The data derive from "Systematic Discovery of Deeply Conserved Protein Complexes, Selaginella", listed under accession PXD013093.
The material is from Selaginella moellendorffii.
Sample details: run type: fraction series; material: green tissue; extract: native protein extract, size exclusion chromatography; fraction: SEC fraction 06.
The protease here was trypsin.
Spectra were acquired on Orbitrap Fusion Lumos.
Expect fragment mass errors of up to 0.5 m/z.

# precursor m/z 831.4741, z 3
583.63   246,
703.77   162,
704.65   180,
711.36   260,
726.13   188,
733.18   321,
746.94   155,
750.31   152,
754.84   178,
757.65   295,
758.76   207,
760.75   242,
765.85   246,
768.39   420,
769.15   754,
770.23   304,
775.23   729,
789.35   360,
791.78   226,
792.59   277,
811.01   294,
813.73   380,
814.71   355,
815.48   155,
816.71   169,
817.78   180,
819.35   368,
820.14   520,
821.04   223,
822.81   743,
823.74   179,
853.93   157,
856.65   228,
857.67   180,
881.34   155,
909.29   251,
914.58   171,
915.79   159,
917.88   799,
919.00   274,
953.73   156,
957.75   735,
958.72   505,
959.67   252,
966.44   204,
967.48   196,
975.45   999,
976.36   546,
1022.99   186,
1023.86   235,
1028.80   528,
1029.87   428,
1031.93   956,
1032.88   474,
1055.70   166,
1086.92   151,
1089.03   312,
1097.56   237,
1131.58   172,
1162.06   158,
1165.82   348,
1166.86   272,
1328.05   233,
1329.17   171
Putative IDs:
- GLFIIDKEGIIQHATVNNLAIGR	99%
Calculated monoisotopic mass: 2491.3911 Da
Precursor mass error: +3.8 ppm
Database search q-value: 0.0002
Peaks accounted for: 757.65: y7, 856.65: y8, 957.75: y9, 1028.80: y10, 1165.82: y11, 583.63: y11^2, 760.75: y14^2, 789.35: y15^2, 853.93: y16^2, 917.88: y17^2, 975.45: y18^2, 1031.93: y19^2, 726.13: y20^3, 1162.06: y21^2, 775.23: y21^3, 1086.92: b10, 1328.05: b12, 733.18: b13^2, 819.35: b15^2, 1131.58: b21^2, 754.84: b21^3, 958.72: y9 iso1, 1029.87: y10 iso1, 1166.86: y11 iso1, 1329.17: b12 iso1